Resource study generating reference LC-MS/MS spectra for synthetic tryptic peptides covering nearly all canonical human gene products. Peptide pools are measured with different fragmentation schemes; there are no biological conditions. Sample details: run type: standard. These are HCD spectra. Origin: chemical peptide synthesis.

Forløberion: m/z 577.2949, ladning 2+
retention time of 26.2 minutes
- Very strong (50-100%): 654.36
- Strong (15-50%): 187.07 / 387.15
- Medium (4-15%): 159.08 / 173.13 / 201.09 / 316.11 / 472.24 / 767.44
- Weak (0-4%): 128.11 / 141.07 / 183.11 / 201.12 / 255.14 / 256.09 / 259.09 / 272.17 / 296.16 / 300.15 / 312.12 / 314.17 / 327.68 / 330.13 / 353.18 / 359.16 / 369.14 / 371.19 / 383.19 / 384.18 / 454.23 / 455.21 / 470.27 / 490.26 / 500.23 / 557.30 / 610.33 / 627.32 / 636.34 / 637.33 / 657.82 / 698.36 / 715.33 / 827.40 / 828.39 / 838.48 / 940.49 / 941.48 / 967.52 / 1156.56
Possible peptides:
- GEEAIPSPTPR [very strong]
Modifications: none | Elemental formula: C49H80N14O18 | Calculated mass: 1152.5775 Da | Intensity explained: 82% | Bonds covered: 7 of 10 | Neutral mass: 1152.575 Da | Order not fixed by the main ion series: G1-E2, P8-T9, P10-R11
Ions assigned:
y(2)	272.17
y(4)	470.27
y(5)	557.30
y(6)	654.36
y(6)++	327.68
y(7)	767.44
y(8)	838.48
y(9)	967.52
b(2)	187.07
b(3)	316.11
b(4)	387.15
b(5)	500.23
y(6)-H2O	636.34
y(6)-NH3	637.33
b(4)-H2O	369.14
a(2)	159.08
a(4)	359.16
a(5)	472.24
internal-EA	201.09
internal-EE	259.09
internal-PTP	296.16
internal-EEA-H2O	312.12
internal-EAI	314.17
internal-EEA	330.13
internal-PSPT	383.19